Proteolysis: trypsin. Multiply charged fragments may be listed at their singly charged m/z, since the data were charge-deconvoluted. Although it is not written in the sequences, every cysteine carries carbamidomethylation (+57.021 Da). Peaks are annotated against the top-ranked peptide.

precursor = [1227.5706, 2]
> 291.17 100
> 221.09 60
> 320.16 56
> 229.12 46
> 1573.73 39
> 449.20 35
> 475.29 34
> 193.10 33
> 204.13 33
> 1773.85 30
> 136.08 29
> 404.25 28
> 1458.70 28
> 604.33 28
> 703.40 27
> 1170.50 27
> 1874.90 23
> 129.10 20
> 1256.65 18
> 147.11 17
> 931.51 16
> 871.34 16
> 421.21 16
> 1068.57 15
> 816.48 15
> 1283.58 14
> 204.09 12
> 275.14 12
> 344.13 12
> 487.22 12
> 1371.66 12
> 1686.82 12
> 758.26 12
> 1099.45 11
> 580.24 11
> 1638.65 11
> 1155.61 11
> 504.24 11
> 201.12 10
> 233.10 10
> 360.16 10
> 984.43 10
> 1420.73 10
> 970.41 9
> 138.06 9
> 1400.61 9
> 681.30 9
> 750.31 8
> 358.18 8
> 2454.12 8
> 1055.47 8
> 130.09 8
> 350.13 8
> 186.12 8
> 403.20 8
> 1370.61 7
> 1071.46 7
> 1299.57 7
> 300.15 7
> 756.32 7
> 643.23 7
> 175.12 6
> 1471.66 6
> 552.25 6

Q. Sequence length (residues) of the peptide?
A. Residue count: 23.

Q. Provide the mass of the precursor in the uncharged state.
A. It is 2453.127 Da, since (m/z − 1.00728) × 2 gives that value.

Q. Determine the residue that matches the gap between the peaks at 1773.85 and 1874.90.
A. The residue matching the gap of 101.05 is threonine (T), residue mass 101.05.

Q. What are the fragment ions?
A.
- y1 +K, 147.11
- y2 +G, 204.13
- y3 +S, 291.17
- y4 +I, 404.25
- y5 +A, 475.29
- y6 +E, 604.33
- y7 +V, 703.40
- y8 +I, 816.48
- y9 +D, 931.51
- y10 +H, 1068.57
- y11 +S, 1155.61
- y12 +T, 1256.65
- y14 +SD, 1458.70
- y15 +D, 1573.73
- y16 +I, 1686.82
- y17 +S, 1773.85
- y18 +T, 1874.90
- b2 +GY, 221.09
- b3 +V, 320.16
- b4 +E, 449.20
- b5 +M, 580.24
- b6 +T, 681.30
- b15, 1638.65
- y1-H2O, 129.10
- y1-NH3, 130.09
- y2-H2O, 186.12
- b7-H2O, 750.31
- a2, 193.10
- a4, 421.21
- a5, 552.25
- precursor, 2454.12
- int(SI), 201.12
- int(VE), 229.12
- int(MT), 233.10
- int(VEA), 300.15
- int(VEM), 360.16
- imm Y, 136.08

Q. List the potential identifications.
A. GYVEMTSIDSDTSHDIVEAISGK (almost certain)

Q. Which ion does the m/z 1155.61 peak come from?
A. The ion at m/z 1155.61 is y11, corresponding to the last 11 residues (SHDIVEAISGK), charge 1+.